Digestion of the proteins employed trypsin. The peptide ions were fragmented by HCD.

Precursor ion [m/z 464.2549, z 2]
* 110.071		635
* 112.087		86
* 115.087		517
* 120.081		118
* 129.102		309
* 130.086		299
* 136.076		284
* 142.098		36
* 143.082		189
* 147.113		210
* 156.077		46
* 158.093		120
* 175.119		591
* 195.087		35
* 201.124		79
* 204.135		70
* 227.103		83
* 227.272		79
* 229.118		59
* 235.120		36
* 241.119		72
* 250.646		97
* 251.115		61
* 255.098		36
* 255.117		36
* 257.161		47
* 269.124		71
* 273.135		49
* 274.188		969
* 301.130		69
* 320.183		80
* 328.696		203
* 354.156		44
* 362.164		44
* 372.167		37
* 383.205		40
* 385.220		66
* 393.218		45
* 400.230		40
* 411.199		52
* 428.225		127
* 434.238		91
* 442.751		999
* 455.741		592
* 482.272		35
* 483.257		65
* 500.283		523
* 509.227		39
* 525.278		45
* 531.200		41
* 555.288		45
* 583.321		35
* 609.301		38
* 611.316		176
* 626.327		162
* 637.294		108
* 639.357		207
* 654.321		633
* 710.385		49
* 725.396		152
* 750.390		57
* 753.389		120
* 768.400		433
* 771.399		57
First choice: (+43.01)-VERPEVR (90%)
PTMs: carbamylation on the N-terminus | Measured neutral mass: 926.495 Da | Order not fixed by the main ion series: none
Peak labels: [(112.087, "imm(R-NH3)"), (115.087, "a1"), (143.082, "b1"), (158.093, "y1-NH3"), (175.119, "y1"), (201.124, "internal EV-CO"), (227.103, "internal PE"), (229.118, "internal EV"), (250.646, "y4++"), (257.161, "y2-NH3"), (274.188, "y2"), (320.183, "y5-NH3++"), (328.696, "y5++"), (383.205, "internal ERP"), (385.220, "y3-H2O"), (393.218, "y6++"), (400.230, "a3"), (411.199, "b3-NH3"), (428.225, "b3"), (455.741, "precursor-NH3++"), (482.272, "y4-H2O"), (483.257, "y4-NH3"), (500.283, "y4"), (525.278, "b4"), (626.327, "a5"), (637.294, "b5-NH3"), (639.357, "y5-NH3"), (654.321, "b5"), (725.396, "a6"), (753.389, "b6"), (768.400, "y6-NH3")]